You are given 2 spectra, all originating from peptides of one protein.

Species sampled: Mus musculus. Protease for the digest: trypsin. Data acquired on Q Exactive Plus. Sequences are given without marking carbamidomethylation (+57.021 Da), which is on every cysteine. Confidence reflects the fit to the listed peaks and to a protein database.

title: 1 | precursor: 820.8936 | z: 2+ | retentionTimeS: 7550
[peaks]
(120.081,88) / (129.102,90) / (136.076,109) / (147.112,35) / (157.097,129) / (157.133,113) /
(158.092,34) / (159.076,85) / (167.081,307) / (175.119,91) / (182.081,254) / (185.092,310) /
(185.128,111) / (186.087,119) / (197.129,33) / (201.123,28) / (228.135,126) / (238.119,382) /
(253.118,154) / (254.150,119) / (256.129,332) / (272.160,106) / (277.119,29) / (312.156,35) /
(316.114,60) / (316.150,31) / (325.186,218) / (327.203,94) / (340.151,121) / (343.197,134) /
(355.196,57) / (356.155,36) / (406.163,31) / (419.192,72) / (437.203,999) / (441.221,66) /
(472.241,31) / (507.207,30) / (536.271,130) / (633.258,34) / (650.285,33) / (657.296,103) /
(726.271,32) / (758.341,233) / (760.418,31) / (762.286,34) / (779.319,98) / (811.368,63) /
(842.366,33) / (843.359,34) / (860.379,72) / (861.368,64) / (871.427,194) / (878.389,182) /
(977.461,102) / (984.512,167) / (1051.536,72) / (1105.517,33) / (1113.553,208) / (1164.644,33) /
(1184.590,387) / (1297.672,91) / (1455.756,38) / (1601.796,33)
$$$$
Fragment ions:
mz,ion
182.081,y1+
253.118,y2+
340.151,y3+
437.203,y4+
536.271,y5+
186.087,b2+
779.319,b7+
878.389,b8+
977.461,b9+
1105.517,b10+
419.192,y4-H2O+
356.155,b4-H2O+
762.286,b7-NH3+
860.379,b8-H2O+
861.368,b8-NH3+
158.092,a2+
238.119,PSA-H2O internal
256.129,PSA internal
325.186,QVP internal
327.203,VVQ internal
355.196,VPSA internal
406.163,FEE internal
507.207,TFEE internal
120.081,immonium F
136.076,immonium Y
Best match: NASTFEEVVQVPSAY
How sure: 99%

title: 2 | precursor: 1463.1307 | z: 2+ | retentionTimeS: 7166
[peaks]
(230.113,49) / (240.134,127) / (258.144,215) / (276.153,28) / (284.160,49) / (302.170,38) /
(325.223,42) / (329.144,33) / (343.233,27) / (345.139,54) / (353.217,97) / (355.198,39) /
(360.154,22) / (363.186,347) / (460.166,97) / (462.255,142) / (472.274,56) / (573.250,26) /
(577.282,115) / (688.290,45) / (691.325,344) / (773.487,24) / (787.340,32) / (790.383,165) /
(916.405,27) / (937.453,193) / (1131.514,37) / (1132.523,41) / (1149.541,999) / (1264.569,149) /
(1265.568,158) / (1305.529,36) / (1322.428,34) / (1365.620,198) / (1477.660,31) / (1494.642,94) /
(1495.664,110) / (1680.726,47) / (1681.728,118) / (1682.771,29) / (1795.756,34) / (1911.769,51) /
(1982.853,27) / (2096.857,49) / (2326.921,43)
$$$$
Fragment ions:
mz,ion
276.153,y2+
363.186,y3+
462.255,y4+
577.282,y5+
691.325,y6+
790.383,y7+
937.453,y8+
1149.541,y10+
1264.569,y11+
1365.620,y12+
1494.642,y13+
1680.726,y14+
1795.756,y15+
258.144,b3+
472.274,b5+
1131.514,y10-H2O+
1132.523,y10-NH3+
240.134,b3-H2O+
353.217,b4-H2O+
230.113,TQ internal
284.160,SIT-H2O internal
302.170,SIT internal
329.144,VND internal
345.139,TQD internal
360.154,PDF internal
460.166,TQDD internal
688.290,PDFVND internal
1265.568,y11+ M+1
Best match: AVSITQDDGGADDWETDPDFVNDVSEK
How sure: 99%

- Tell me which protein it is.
  Src substrate cortactin (Cttn, Q60598).

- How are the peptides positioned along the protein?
  AVSITQDDGGADDWETDPDFVNDVSEK (9-35), NASTFEEVVQVPSAY (320-334).

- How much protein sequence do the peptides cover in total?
  Coverage 8% (42/546 residues).